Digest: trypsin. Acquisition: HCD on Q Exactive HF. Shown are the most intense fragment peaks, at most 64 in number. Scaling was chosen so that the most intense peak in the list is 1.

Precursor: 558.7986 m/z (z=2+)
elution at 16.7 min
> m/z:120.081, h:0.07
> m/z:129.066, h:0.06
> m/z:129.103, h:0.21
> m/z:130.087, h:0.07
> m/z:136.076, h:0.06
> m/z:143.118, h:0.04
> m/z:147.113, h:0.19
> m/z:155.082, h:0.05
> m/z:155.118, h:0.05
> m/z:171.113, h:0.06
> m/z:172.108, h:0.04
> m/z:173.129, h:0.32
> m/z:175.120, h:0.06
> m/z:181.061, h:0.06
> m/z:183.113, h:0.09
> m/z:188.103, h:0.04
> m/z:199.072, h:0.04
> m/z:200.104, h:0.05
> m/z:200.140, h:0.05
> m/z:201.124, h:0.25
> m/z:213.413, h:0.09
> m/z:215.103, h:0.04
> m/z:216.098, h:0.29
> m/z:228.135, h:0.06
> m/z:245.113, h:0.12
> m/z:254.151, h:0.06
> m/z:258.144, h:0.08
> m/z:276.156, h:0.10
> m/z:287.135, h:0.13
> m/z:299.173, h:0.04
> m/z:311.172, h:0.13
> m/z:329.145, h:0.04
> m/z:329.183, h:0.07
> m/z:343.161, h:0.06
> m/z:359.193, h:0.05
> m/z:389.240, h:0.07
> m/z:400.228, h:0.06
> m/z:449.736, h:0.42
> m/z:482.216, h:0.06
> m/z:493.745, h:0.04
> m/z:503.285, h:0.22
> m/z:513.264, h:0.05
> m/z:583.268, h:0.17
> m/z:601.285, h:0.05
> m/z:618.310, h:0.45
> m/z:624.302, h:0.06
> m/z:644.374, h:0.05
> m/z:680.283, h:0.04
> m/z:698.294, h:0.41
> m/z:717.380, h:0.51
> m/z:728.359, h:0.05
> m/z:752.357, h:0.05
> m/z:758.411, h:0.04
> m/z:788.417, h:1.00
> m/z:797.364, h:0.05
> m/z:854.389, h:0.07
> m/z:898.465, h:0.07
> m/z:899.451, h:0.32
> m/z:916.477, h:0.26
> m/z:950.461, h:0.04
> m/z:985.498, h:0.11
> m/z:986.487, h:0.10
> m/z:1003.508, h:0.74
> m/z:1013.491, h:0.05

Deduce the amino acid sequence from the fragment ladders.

The precursor's neutral mass is 1115.583 Da, given m/z 558.7986 and charge 2+.

y-ion series, C-terminus onward, starting at 19.018 (water plus a proton):
y1 147.113: +128.095 = K
y2 276.156: +129.043 = E
y3 389.240: +113.084 = L/I
y4 503.285: +114.045 = N
y5 618.310: +115.025 = D
y6 717.380: +99.070 = V
y7 788.417: +71.037 = A
y8 916.477: +128.060 = Q
y9 1003.508: +87.031 = S
From the final y ion to the whole peptide (MH+): 113.08 = L/I

b ladder from the N-terminus, baseline proton = 1.007:
b2 201.124: +200.117 = a gap that fits L/I + S, or T + V (order open)
b3 329.183: +128.059 = Q
b 728.359: +399.176 = residues left unassigned
The whole peptide (MH+ - H2O) lies 370.22 above the last b ion, matching residues left unassigned

Match: ISQAVDNLEK, calculated mass 1115.582 Da. These steps cannot tell L from I.

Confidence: confident
Ion assignments:
129.103	y1-H2O
130.087	y1-NH3
143.118	internal-AV-CO
147.113	y1
171.113	internal-AV
172.108	internal-QA-CO
173.129	a2
183.113	b2-H2O
188.103	internal-SQ-CO
200.104	internal-QA
200.140	internal-NL-CO
201.124	b2
215.103	internal-VD
216.098	internal-SQ
228.135	internal-NL
258.144	y2-H2O
276.156	y2
287.135	internal-SQA
299.173	internal-QAV
311.172	b3-H2O
329.145	internal-VDN
329.183	b3
343.161	internal-DNL
359.193	y6^2
389.240	y3
449.736	y8-H2O^2
493.745	y9-NH3^2
503.285	y4
601.285	y5-NH3
618.310	y5
717.380	y6
728.359	b7
788.417	y7
898.465	y8-H2O
899.451	y8-NH3
916.477	y8
985.498	y9-H2O
986.487	y9-NH3
1003.508	y9